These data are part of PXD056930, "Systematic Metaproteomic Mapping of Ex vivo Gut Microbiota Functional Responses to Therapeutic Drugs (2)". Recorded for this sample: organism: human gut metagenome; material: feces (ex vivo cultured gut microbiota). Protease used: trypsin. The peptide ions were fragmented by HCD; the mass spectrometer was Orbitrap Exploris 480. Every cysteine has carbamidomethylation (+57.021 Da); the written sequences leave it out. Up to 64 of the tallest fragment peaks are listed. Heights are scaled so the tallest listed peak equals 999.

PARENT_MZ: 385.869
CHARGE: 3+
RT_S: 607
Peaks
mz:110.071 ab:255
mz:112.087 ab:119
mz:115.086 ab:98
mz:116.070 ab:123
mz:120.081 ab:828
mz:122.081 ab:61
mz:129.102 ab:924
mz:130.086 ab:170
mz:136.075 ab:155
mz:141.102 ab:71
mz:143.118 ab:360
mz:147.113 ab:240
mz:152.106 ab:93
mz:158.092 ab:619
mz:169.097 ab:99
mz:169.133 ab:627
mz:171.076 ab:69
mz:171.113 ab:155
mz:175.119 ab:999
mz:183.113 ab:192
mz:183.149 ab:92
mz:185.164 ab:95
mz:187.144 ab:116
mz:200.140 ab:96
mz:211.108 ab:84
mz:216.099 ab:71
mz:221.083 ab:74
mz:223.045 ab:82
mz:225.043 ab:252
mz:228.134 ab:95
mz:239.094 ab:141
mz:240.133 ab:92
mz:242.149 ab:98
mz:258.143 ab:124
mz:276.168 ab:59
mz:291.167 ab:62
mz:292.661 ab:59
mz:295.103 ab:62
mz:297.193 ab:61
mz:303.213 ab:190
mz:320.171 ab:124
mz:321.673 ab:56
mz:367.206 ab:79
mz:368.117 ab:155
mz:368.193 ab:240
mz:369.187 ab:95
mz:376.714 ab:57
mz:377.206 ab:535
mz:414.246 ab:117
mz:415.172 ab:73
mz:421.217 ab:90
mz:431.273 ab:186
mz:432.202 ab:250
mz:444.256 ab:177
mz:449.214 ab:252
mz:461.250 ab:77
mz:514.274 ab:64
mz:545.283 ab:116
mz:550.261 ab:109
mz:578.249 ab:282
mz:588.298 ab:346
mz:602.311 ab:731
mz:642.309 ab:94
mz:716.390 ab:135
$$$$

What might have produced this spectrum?
RYEEFQKR
ID confidence: 99%
Alternative assignments: none in contention

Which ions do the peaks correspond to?
175.119 y1, 120.081 imm(F), 158.092 y1-NH3, 449.214 b3, 303.213 y2, 431.273 y3, 136.075 imm(Y), 320.171 b2, 112.087 imm(R-NH3), 414.246 y3-NH3, 421.217 a3

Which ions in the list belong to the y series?
y1, y2 and y3.